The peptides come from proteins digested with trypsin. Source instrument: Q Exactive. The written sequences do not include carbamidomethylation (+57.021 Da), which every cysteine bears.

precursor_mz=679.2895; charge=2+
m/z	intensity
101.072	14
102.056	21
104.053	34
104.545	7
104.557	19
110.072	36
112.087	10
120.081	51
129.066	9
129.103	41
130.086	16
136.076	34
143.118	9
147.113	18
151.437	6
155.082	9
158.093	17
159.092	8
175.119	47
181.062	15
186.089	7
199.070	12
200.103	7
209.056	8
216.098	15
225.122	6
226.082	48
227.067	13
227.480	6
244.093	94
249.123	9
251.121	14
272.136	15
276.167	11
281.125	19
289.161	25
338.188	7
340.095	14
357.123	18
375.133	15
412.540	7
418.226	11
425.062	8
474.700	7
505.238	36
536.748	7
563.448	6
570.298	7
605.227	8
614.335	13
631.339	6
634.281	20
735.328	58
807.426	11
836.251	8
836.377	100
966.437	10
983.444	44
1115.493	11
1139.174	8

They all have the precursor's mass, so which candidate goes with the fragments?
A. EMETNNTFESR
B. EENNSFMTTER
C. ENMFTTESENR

Best fit: C
Per candidate, the matched b and y ions number 2 for A, 1 for B and 9 for C.

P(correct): 0.99
Peak annotations: a_1 (102.056), imm. M (104.053), imm. R-NH3 (112.087), imm. F (120.081), y_1-NH3 (158.093), y_1 (175.119), a_2 (216.098), b_2-H2O (226.082), b_2-NH3 (227.067), b_2 (244.093), internal FT (249.123), y_2-NH3 (272.136), y_2 (289.161), b_3-H2O (357.123), b_3 (375.133), y_4 (505.238), y_5 (634.281), y_6 (735.328), y_7 (836.377), y_8 (983.444)